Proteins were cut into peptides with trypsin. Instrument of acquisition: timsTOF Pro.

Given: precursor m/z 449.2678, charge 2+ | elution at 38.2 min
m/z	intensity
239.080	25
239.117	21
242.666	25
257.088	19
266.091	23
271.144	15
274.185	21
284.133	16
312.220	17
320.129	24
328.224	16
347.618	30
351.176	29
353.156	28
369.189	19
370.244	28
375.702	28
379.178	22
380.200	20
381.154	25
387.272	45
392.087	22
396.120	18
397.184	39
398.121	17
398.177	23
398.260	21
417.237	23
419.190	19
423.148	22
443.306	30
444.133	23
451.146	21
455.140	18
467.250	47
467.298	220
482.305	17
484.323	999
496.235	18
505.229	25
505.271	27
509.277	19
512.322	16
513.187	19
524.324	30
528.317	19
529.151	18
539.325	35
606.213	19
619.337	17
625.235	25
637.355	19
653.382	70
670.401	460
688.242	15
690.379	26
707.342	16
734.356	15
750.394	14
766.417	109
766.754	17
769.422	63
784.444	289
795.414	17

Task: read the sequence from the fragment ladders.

The precursor ion (m/z 449.2678, charge 2+) has a neutral mass of 896.521 Da.

From the C-terminus, the y series, with water plus one proton (19.018) as its origin:
y2 274.185: +255.167 = a gap (could be R + V, in either order)
y3 387.272: +113.087 = L/I
y4 484.323: +97.051 = P
y5 670.401: +186.078 = W
y6 784.444: +114.043 = N
From: last y ion; to: whole peptide (MH+); difference: 113.08 = L/I

Partial sequence: LNWPL(255.167 Da). Leu and Ile weigh the same, so both are written L.

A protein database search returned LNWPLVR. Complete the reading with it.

- VR: calculated 255.170, observed 255.167
Calculated mass 896.523 Da; observed 896.521 Da.

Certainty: 0.99
Peak labels: {"y4^2": 242.666, "y2": 274.185, "y3-NH3": 370.244, "y3": 387.272, "b3-NH3": 397.184, "y4-NH3": 467.298, "y4": 484.323, "y5-NH3": 653.382, "y5": 670.401, "y6": 784.444}